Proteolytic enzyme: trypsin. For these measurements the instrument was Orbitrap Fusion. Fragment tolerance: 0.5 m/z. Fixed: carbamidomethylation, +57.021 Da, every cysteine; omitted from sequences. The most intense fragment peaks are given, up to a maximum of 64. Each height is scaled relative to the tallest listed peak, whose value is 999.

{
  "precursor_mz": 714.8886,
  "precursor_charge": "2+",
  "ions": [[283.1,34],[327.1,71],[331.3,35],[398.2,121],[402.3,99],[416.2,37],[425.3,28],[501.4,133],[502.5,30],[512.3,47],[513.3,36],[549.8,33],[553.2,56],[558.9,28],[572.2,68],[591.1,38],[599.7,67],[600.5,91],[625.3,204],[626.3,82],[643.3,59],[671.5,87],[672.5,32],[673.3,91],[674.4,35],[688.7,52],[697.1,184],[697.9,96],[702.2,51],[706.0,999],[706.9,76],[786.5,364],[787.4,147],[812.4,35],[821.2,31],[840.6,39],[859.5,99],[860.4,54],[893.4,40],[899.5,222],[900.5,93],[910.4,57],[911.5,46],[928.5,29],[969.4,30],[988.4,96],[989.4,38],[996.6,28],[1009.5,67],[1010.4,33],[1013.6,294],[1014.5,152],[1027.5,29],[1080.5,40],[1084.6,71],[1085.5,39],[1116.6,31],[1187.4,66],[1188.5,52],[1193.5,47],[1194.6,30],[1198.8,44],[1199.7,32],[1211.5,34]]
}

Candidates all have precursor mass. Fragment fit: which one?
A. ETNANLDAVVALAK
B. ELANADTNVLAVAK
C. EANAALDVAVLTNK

Selected: A, ETNANLDAVVALAK. Compare the matched b and y ions: 16 for A, 4 for B and 1 for C.

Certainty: 99%
Fragment annotation:
327.1  b3-H2O
331.3  y3
398.2  b4-H2O
402.3  y4
416.2  b4
501.4  y5
502.5  y5 M+1
512.3  b5-H2O
600.5  y6
625.3  b6-H2O
643.3  b6
671.5  y7
672.5  y7 M+1
706.0  parent-H2O++
786.5  y8
787.4  y8 M+1
812.4  b8-NH3
899.5  y9
900.5  y9 M+1
910.4  b9-H2O
928.5  b9
996.6  y10-NH3
1009.5  b10-H2O
1013.6  y10
1014.5  y10 M+1
1027.5  b10
1080.5  b11-H2O
1084.6  y11
1085.5  y11 M+1
1193.5  b12-H2O
1198.8  y12
1199.7  y12 M+1
1211.5  b12